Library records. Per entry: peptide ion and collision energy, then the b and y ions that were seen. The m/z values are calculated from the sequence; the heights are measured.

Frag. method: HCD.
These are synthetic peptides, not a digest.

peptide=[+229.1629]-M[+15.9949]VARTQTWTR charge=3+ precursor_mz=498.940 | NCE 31
[175.119:100] y1+
[462.246:20] y3+
[476.274:20] b2+
[517.287:20] b7++
[559.807:40] y9++
[563.294:40] y4+
[610.326:20] b8++
[660.850:40] b9++
[691.352:40] y5+
[792.400:40] y6+

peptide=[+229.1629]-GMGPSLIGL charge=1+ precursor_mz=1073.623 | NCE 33
[287.192:15] b1+
[418.232:33] b2+
[475.254:33] b3+
[572.306:4] b4+
[599.376:3] y6+
[656.398:2] y7+
[659.338:51] b5+
[772.422:100] b6+
[787.438:1] y8+
[885.507:70] b7+
[942.528:22] b8+

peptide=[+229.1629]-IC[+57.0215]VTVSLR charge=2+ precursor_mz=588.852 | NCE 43
[175.119:100] y1+
[288.203:10] y2+
[343.254:44] b1+
[375.235:10] y3+
[474.303:7] y4+
[503.285:42] b2+
[575.351:15] y5+
[602.353:27] b3+
[674.420:9] y6+
[703.401:35] b4+
[802.469:15] b5+
[834.450:29] y7+
[889.501:13] b6+

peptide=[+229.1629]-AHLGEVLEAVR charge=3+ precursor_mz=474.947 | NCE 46
[175.119:32] y1+
[219.637:16] b2++
[274.187:4] y2+
[276.179:6] b3++
[301.207:72] b1+
[304.690:18] b4++
[345.224:19] y3+
[369.211:10] b5++
[418.745:1] b6++
[438.266:100] b2+
[474.267:16] y4+
[551.350:7] b3+
[587.351:16] y5+
[608.372:10] b4+
[686.420:7] y6+
[737.414:7] b5+
[815.462:2] y7+
[872.484:6] y8+

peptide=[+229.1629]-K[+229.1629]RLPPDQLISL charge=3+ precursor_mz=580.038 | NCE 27
[132.102:12] y1+
[219.134:66] y2+
[332.218:6] y3+
[372.268:1] b2++
[428.810:2] b3++
[573.361:3] y5+
[583.377:35] b6++
[647.406:24] b7++
[703.948:100] b8++
[760.490:95] b9++
[804.006:17] b10++

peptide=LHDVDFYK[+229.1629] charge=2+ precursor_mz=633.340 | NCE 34
[251.150:100] b2+
[366.177:58] b3+
[376.276:38] y1+
[465.246:6] b4+
[539.339:32] y2+
[576.798:23] y7++
[580.273:7] b5+
[686.407:33] y3+
[727.341:3] b6+
[801.434:28] y4+
[900.503:16] y5+
[1015.530:34] y6+

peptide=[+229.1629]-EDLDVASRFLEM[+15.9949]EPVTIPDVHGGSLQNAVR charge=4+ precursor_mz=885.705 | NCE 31
[175.119:13] y1+
[474.240:9] b2+
[519.776:74] y10++
[569.310:61] y11++
[587.324:4] b3+
[675.350:70] y13++
[688.375:9] b10++
[702.351:17] b4+
[731.892:4] y14++
[752.896:13] b11++
[782.416:4] y15++
[787.442:9] y7+
[826.414:9] b12++
[844.464:22] y8+
[872.456:9] b6+
[880.476:35] y17++
[890.935:48] b13++
[899.453:9] b22+++
[901.485:100] y9+
[918.460:4] b23+++
[939.461:4] b14++
[988.995:22] b15++
[1018.515:9] y19++
[1038.544:30] y10+
[1039.519:52] b16++
[1083.036:4] y20++
[1096.061:30] b17++
[1137.612:9] y11+
[1202.101:48] b19++
[1251.635:17] b20++
[1252.639:22] y12+
[1349.692:48] y13+

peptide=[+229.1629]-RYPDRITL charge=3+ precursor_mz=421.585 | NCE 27
[132.102:45] y1+
[193.639:46] b1++
[233.150:32] y2+
[275.171:27] b2++
[357.711:15] y6++
[381.211:100] b4++
[386.271:6] b1+
[439.243:3] y7++
[459.261:15] b5++
[502.335:37] y4+
[566.327:3] b7++
[617.362:9] y5+
[714.414:33] y6+
[877.478:6] y7+

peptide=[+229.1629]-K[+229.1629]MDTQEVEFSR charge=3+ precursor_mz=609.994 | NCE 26
[175.119:11] y1+
[262.151:2] y2+
[294.218:5] b1++
[359.738:5] b2++
[409.219:16] y3+
[417.251:100] b3++
[467.775:6] b4++
[531.805:10] b5++
[538.262:3] y4+
[596.326:32] b6++
[637.330:10] y5+
[645.860:15] b7++
[710.381:48] b8++
[766.373:6] y6+
[783.916:12] b9++
[827.432:15] b10++
[833.496:4] b3+
[995.479:32] y8+
[1110.506:1] y9+
[1241.547:2] y10+

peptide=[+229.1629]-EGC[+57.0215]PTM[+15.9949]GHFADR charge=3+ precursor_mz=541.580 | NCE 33
[175.119:49] y1+
[181.095:10] y3++
[290.146:4] y2+
[323.159:37] y5++
[351.670:20] y6++
[359.213:4] b1+
[361.183:26] y3+
[416.234:9] b2+
[425.187:13] y7++
[475.711:1] y8++
[508.251:67] y4+
[524.237:16] y9++
[558.244:16] b8++
[576.265:100] b3+
[631.778:4] b9++
[632.763:3] y11++
[645.310:20] y5+
[667.297:1] b10++
[702.332:53] y6+
[724.810:13] b11++
[774.365:16] b5+
[849.367:11] y7+
[921.401:3] b6+
[950.415:3] y8+
[978.422:4] b7+
[1047.468:1] y9+

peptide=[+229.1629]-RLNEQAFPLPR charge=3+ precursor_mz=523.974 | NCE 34
[175.119:22] y1+
[193.639:4] b1++
[241.658:16] y4++
[250.181:1] b2++
[272.172:14] y2+
[307.203:7] b3++
[315.192:6] y5++
[371.724:30] b4++
[385.256:5] y3+
[386.271:2] b1+
[435.753:37] b5++
[471.272:52] b6++
[482.309:100] y4+
[544.806:92] b7++
[592.825:2] y10++
[593.333:28] b8++
[629.377:24] y5+
[649.875:42] b9++
[698.401:3] b10++
[700.414:22] y6+
[742.441:2] b4+
[828.473:10] y7+
[870.500:2] b5+
[941.537:5] b6+
[957.515:1] y8+
[1071.558:2] y9+
[1088.605:4] b7+

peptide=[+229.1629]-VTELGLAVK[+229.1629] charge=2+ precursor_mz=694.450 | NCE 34
[329.239:98] b1+
[330.236:8] y4++
[376.276:100] y1+
[430.286:26] b2+
[475.344:45] y2+
[546.381:48] y3+
[559.329:66] b3+
[659.465:15] y4+
[672.413:53] b4+
[716.487:56] y5+
[729.434:29] b5+
[829.571:22] y6+
[842.518:22] b6+
[913.556:25] b7+
[958.613:8] y7+
[1012.624:15] b8+
[1059.661:28] y8+

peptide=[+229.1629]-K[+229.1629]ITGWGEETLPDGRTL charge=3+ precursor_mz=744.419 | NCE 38
[132.102:2] y1+
[233.150:8] y2+
[294.218:15] b1++
[329.680:5] y6++
[350.760:11] b2++
[389.251:1] y3+
[401.284:16] b3++
[429.794:22] b4++
[446.272:100] y4+
[522.834:14] b5++
[551.345:21] b6++
[561.299:5] y5+
[587.428:13] b1+
[615.866:32] b7++
[658.352:38] y6+
[680.387:47] b8++
[700.512:3] b2+
[730.911:31] b9++
[771.436:7] y7+
[787.453:6] b10++
[801.560:3] b3+
[858.581:5] b4+
[872.484:10] y8+
[893.493:4] b12++
[1001.526:6] y9+
[1044.661:2] b5+
[1101.682:1] b6+
[1130.569:2] y10+
[1187.590:7] y11+
[1230.725:2] b7+
[1359.767:1] b8+
[1373.670:1] y12+
[1430.691:2] y13+
[1531.739:2] y14+